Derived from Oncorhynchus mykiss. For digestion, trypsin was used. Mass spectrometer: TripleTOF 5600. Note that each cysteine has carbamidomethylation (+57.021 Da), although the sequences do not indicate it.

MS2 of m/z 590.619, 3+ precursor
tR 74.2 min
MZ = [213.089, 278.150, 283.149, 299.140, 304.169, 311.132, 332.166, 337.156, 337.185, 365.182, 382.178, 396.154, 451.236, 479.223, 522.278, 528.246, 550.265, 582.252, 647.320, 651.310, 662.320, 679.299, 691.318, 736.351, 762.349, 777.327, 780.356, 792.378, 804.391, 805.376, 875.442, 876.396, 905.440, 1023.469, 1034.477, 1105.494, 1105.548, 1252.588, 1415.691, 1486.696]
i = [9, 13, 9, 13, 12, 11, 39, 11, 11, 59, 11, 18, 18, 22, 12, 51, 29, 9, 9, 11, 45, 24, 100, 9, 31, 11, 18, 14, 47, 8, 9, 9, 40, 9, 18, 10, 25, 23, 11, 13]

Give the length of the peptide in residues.
Peptide length = 15 residues.

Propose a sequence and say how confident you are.
SVPAYFAETLYYSMK
Conf.: very high
Alternative assignments: none

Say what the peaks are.
278.15 [y2]; 365.18 [y3]; 528.25 [y4]; 691.32 [y5]; 804.39 [y6]; 905.44 [y7]; 1034.48 [y8]; 1252.59 [y10]; 1486.70 [y12]; 792.38 [y13(2+)]; 337.16 [y5-H2O(2+)]; 337.19 [b4-H2O]; 647.32 [b6-H2O]; 479.22 [int PAYF]; 550.27 [int PAYFA]

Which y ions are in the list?
y2, y3, y4, y5, y6, y7, y8, y10, y12 and y13.

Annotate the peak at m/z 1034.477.
m/z 1034.477 represents y8, namely the last 8 residues (ETLYYSMK), charge 1+.